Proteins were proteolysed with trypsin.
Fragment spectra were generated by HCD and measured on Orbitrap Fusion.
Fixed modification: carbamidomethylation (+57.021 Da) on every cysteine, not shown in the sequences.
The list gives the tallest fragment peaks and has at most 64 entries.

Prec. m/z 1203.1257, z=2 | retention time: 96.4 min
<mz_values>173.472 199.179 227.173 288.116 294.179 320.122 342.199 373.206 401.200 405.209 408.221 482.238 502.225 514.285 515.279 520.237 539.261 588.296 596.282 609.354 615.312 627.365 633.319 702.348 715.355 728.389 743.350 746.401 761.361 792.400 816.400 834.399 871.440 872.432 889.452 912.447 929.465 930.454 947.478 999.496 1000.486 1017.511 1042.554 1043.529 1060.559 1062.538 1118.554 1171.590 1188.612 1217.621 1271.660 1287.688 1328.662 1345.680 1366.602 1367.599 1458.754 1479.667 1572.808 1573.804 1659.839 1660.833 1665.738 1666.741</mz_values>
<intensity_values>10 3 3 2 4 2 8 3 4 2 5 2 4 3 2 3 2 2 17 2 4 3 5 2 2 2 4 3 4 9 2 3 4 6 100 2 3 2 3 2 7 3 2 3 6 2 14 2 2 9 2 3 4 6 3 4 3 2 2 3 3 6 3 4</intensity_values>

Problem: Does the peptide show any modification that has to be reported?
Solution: None to report.

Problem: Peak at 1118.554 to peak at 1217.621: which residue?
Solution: The residue mass of valine (V) is 99.068, which matches the gap of 99.067.

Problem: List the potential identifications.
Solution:
- LLDFGSLSNLQVTQPPVGMNFK	secure

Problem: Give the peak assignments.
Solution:
294.179 → y2 +FK
408.221 → y3 +N
539.261 → y4 +M
596.282 → y5 +G
792.400 → y7 +PV
889.452 → y8 +P
1017.511 → y9 +Q
1118.554 → y10 +T
1217.621 → y11 +V
1345.680 → y12 +Q
1458.754 → y13 +L
1572.808 → y14 +N
1659.839 → y15 +S
227.173 → b2 +LL
342.199 → b3 +D
633.319 → b6 +FGS
746.401 → b7 +L
947.478 → b9 +SN
1060.559 → b10 +L
1188.612 → b11 +Q
1287.688 → b12 +V
872.432 → y8-NH3
1000.486 → y9-NH3
1328.662 → y12-NH3
615.312 → b6-H2O
728.389 → b7-H2O
929.465 → b9-H2O
930.454 → b9-NH3
1042.554 → b10-H2O
1043.529 → b10-NH3
1171.590 → b11-NH3
199.179 → a2
320.122 → internal DFG
405.209 → internal FGSL
482.238 → internal PPVGM
1573.804 → y14 isotope
1660.833 → y15 isotope
Likely also present: TEGIILIGEIGGDAEENAAEYLK (2+), giving b3 288.116, b4 401.200, b5 514.285, b6 627.365, y13 1366.602, y16 1665.738